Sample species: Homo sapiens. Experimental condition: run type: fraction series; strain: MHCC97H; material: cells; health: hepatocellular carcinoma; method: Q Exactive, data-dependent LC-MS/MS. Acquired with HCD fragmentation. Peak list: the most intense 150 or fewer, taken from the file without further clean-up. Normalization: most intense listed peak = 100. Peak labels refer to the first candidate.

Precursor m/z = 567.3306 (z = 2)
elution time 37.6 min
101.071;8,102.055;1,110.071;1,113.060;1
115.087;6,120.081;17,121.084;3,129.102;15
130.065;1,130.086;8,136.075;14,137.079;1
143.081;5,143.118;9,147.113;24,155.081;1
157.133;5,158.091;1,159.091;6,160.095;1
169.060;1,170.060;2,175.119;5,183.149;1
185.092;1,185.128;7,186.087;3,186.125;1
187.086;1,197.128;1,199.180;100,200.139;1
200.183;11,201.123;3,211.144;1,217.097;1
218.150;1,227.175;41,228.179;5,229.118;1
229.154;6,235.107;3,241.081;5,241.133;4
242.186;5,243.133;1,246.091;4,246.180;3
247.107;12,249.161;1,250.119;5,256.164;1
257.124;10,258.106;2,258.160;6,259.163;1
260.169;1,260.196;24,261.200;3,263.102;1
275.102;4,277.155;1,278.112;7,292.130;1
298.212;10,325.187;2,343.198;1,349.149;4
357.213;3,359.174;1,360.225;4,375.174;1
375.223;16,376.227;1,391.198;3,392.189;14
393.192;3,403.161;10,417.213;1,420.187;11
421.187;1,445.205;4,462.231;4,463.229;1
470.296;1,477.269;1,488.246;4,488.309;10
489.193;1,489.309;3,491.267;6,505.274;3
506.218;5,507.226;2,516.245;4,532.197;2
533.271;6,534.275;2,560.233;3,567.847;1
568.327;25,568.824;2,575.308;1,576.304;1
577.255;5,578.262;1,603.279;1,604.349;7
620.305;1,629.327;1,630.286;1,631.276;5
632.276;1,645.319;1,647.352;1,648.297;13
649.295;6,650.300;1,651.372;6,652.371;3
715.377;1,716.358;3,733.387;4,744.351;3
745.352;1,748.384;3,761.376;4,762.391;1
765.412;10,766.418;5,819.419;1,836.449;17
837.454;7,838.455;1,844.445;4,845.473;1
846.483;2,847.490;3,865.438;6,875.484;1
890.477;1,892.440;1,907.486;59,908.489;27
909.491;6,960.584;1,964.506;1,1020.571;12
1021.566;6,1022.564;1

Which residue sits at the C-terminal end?
Lysine, K.

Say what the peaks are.
  147.113 y1
  260.196 y2
  375.223 y3
  488.309 y4
  651.372 y5
  765.412 y6
  836.449 y7
  907.486 y8
  1020.571 y9
  227.175 b2
  298.212 b3
  129.102 y1-H2O
  130.086 y1-NH3
  242.186 y2-H2O
  357.213 y3-H2O
  470.296 y4-H2O
  748.384 y6-NH3
  819.419 y7-NH3
  629.327 b6-NH3
  199.180 a2
  115.087 int AA-CO
  143.081 int AA
  157.133 int LA-CO
  158.091 int AN-CO
  185.128 int LA
  186.087 int AN
  201.123 int LD-CO
  229.118 int LD
  249.161 int YL-CO
  250.119 int NY-CO
  256.164 int LAA
  257.124 int AAN
  277.155 int YL
  278.112 int NY
  349.149 int ANY
  391.198 int NYL
  420.187 int AANY
  462.231 int ANYL
  136.075 immonium Y
  137.079 immonium Y M+1
  200.183 a2 M+1
  228.179 b2 M+1
  261.200 y2 M+1
  376.227 y3 M+1
  421.187 int AANY M+1
  489.309 y4 M+1
  652.371 y5 M+1
  766.418 y6 M+1
  837.454 y7 M+1
  838.455 y7 M+2
  908.489 y8 M+1
  909.491 y8 M+2
  1021.566 y9 M+1
  1022.564 y9 M+2

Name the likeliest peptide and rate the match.
ILAANYLDIK
Confidence in the match: 99%

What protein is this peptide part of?
S-phase kinase-associated protein 1 (SKP1, P63208), residues 104 to 113.

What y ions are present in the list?
y1, y2, y3, y4, y5, y6, y7, y8 and y9.